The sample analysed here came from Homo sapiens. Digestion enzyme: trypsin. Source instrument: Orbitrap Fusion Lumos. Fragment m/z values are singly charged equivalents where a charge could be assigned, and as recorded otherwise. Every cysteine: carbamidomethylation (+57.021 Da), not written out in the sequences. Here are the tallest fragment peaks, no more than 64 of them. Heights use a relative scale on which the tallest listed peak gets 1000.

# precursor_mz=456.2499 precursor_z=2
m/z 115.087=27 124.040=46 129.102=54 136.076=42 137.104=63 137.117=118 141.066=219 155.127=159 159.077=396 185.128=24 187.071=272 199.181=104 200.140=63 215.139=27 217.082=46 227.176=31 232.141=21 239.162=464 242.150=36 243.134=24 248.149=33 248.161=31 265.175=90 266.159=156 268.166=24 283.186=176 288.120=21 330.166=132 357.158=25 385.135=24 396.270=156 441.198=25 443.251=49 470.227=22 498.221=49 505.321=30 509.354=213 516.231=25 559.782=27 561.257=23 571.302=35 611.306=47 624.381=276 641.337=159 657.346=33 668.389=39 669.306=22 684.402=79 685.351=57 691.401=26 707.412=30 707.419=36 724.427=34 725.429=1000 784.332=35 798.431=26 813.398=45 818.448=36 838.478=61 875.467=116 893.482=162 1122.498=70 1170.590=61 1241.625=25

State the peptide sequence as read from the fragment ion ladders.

Precursor m/z 456.2499 at 2+ works out to 910.485 Da neutral mass.

From the C-terminus, the y series, with water plus one proton (19.018) as its origin:
y1 155.127: +136.109 = K(+8.01)
y2 283.186: +128.059 = Q
y3 396.270: +113.084 = L/I
y4 509.354: +113.084 = L/I
y5 624.381: +115.027 = D
y6 725.429: +101.048 = T
End of the y ladder to MH+: 186.06 = tentatively W, or A + D, or E + G, order unknown

b ions: N-terminus first, starting mass one proton (1.007):
b(n) 187.071: +186.064 = tentatively W, or A + D, or E + G, order unknown
b(n) 288.120: +101.049 = T
b(n) 516.231: +228.111 = tentatively D + L/I, or E + V, or M + P, order unknown
Subtracting water and the last b ion from MH+: 377.25 = a gap that this step does not resolve

Sequence with mass gaps: (186.064 Da)TDLLQK(+8). Mass does not tell L from I, so L stands for either.

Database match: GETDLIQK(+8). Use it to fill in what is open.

GE weighs 186.064, for the gap of 186.064.
Whole peptide: calculated 910.485 Da, measured 910.485.

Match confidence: 99%
Assignments: y1-18 = 137.117, y1 = 155.127, a2 = 159.077, b2 = 187.071, internal LI-28 = 199.181, internal TD = 217.082, internal LI = 227.176, internal IQ = 242.150, y2-18 = 265.175, y2-17 = 266.159, y2 = 283.186, b3 = 288.120, internal TDL = 330.166, b4-18 = 385.135, y3 = 396.270, internal TDLI = 443.251, b5-18 = 498.221, y4 = 509.354, b5 = 516.231, b6-18 = 611.306, y5 = 624.381, y6-18 = 707.419, y6 = 725.429